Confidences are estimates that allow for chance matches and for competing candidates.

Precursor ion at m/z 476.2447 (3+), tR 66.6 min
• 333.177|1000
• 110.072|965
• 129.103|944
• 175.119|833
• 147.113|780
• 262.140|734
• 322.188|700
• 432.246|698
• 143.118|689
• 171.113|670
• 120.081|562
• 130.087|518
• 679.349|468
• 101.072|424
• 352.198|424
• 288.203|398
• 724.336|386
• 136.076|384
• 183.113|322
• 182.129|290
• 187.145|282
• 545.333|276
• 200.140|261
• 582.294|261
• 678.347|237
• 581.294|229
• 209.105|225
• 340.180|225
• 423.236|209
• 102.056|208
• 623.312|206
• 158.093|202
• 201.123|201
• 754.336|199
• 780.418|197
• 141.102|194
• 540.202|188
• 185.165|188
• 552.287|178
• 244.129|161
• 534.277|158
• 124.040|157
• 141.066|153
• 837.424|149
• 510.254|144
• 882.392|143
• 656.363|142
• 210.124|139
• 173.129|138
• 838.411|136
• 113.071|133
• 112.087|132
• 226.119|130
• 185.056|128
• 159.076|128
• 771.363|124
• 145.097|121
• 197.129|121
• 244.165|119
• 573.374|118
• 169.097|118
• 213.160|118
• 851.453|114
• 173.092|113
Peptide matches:
- TLHAESDQLVADK	99%
Error: +1.6 ppm; Cleavages seen: 8 of 12; Species: Bordetella bronchiseptica; Residues whose order the peaks leave open: T1-H3, E5-D7
Matched peaks: 147.113 y1, 262.140 y2, 333.177 y3, 432.246 y4, 545.333 y5, 352.198 b3, 423.236 b4, 754.336 b7, 882.392 b8, 129.103 y1-H2O, 130.087 y1-NH3, 244.129 y2-H2O, 656.363 y6-NH3, 197.129 b2-H2O, 187.145 a2, 322.188 internal-LHA, 101.072 immonium Q, 102.056 immonium E, 110.072 immonium H

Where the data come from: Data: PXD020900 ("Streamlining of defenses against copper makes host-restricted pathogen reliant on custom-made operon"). Organism of origin: Bordetella bronchiseptica. The protein sample was treated with trypsin for digestion. Run on Q Exactive.